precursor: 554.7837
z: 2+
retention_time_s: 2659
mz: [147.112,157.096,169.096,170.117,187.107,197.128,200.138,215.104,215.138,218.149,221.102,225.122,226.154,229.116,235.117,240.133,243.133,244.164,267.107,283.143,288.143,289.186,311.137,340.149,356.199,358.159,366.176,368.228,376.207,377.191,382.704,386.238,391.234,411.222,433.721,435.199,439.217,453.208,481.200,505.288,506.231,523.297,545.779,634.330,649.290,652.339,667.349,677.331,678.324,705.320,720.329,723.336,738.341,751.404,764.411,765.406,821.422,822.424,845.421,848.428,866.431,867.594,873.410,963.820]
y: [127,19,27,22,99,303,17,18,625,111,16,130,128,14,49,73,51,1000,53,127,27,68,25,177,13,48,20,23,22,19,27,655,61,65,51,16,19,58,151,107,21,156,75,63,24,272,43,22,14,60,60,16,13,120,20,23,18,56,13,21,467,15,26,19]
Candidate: no reliable match
Precursor neutral mass: 1107.553 Da

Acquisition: Anaerobic 10-day cultures pelleted; PreOmics iST kit lysis, sonication, Trypsin/LysC digestion; 100 µg loaded. Label-free DDA on Q Exactive with nano- or micro-flow C18 LC, positive mode, HCD top-12/top-10. Experimental condition: organism: Methanomassiliicoccus luminyensis; strain: DSM 25720; material: cells; extract: whole cell extract; time: 10 days growth. Digestion: trypsin. These are HCD spectra acquired on Q Exactive.